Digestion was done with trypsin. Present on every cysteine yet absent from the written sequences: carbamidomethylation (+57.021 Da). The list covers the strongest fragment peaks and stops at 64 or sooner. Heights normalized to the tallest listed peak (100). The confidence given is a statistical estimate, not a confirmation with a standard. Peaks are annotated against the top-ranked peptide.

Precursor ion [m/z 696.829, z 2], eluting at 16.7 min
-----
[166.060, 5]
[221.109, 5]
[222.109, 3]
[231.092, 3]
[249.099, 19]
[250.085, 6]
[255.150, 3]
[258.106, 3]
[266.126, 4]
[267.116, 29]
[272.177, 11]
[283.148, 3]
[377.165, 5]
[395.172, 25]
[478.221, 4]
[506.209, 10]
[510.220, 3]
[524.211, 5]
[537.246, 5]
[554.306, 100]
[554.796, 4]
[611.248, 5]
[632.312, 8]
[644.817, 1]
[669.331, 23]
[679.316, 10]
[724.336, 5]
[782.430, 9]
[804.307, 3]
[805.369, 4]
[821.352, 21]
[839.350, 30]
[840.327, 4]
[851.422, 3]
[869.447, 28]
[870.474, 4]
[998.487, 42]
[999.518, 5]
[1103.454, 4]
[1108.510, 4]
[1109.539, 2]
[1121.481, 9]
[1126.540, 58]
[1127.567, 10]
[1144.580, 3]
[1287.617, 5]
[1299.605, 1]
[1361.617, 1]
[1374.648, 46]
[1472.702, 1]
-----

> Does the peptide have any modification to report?
None to report.

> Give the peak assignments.
ion	m/z
y2 +PR	272.18
y5 +PAN	554.31
y6 +D	669.33
y7 +L	782.43
y8 +S	869.45
y9 +E	998.49
y10 +Q	1126.54
y11++ +H	632.31
b3 +EHQ	395.17
b4 +E	524.21
b5 +S	611.25
b6 +L	724.34
b7 +D	839.35
b10 +PAN	1121.48
y2-NH3	255.15
y8-H2O	851.42
y10-NH3	1109.54
b2-H2O	249.10
b4-H2O	506.21
b7-H2O	821.35
b10-H2O	1103.45
internal-HQ	266.13

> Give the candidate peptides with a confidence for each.
EHQESLDPANPR
Conf.: near certain
Could also be: none

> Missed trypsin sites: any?
There are none.

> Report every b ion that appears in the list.
b3, b4, b5, b6, b7 and b10.

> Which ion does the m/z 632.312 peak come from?
The signal at m/z 632.312 corresponds to y11++, namely the last 11 residues (HQESLDPANPR), charge 2+.